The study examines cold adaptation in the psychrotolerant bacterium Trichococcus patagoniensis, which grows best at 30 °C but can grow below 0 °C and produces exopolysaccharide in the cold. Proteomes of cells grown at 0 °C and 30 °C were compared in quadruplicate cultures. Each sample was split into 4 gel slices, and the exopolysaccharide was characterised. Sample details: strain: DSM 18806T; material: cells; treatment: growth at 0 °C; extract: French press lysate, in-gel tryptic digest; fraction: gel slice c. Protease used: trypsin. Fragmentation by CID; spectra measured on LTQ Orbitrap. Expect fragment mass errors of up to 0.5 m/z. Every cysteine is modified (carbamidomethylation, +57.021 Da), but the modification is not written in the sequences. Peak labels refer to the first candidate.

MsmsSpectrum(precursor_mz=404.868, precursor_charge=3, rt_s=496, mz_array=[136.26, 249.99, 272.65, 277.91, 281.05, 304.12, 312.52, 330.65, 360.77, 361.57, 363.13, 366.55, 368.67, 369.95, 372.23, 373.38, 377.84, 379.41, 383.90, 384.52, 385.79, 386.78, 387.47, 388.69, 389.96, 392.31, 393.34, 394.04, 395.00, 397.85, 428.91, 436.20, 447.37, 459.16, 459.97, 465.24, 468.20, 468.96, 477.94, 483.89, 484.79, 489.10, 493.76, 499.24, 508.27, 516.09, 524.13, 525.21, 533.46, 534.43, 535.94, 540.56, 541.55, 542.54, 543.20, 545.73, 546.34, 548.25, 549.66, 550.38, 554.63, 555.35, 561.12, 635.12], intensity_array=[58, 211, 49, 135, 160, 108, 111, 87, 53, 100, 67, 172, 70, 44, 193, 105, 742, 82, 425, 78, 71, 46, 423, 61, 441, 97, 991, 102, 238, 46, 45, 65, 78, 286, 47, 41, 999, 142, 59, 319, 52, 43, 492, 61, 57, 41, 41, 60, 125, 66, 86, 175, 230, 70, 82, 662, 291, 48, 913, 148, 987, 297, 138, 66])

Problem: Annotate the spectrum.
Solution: 468.20 = y7++ | 549.66 = y8++ | 383.90 = b6++ | 395.00 = y6++ | 281.05 = y4++ | 561.12 = y4 | 330.65 = y5++ | 447.37 = y3 | 465.24 = b7++

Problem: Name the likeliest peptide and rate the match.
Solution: NYM(+15.99)KVNYHK 0.99

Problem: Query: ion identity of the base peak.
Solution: You are looking at y7++ at m/z 468.20, which corresponds to the last 7 residues (MKVNYHK), charge 2+.

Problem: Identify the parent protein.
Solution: Helix-turn-helix protein (C8U37_104135, A0A2T5INV2), residues 173 to 181.